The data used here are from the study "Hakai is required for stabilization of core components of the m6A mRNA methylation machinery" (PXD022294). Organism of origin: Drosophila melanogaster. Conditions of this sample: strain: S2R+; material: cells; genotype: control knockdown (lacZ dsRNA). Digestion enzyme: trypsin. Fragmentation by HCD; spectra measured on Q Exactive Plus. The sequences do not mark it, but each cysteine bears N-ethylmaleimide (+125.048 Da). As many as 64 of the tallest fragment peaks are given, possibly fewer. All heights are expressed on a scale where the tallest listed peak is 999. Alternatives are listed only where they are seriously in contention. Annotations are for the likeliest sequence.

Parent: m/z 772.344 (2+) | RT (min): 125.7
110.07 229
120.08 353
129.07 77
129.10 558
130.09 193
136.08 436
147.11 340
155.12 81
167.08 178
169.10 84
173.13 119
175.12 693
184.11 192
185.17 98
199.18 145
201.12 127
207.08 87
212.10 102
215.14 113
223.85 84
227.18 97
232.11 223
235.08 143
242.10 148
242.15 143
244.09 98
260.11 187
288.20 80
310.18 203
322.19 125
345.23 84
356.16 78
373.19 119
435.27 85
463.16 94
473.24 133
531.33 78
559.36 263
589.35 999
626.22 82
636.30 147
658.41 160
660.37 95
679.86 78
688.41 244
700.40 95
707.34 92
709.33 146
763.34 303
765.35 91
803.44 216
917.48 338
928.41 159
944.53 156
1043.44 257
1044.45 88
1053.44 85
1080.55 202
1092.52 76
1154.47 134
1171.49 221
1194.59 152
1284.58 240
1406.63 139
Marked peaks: 129.10 = y1-H2O, 136.08 = Imm-Y, 147.11 = y1, 763.34 = parent-H2O²⁺, 1043.44 = y7, 1284.58 = y9, 232.11 = a2, 1171.49 = y8, 310.18 = y2, 130.09 = y1-NH3, 260.11 = b2, 928.41 = y6, 242.10 = b2-H2O, 636.30 = y4, 1154.47 = y8-NH3, 473.24 = y3, 373.19 = b3, 765.35 = y5, 1053.44 = b8-H2O, 356.16 = b3-NH3
Match: QMIQDYEYYYK
Estimated probability: 0.99
Chemical formula: C72H98N14O22S | Intensity explained: 36% | Bonds covered: 9 of 10 | Protein match: Kismet, isoform C (kis, B7Z002) | Position in protein: 2115-2125 | Precursor neutral mass: 1542.673 Da | Order taken from the database: Q1-M2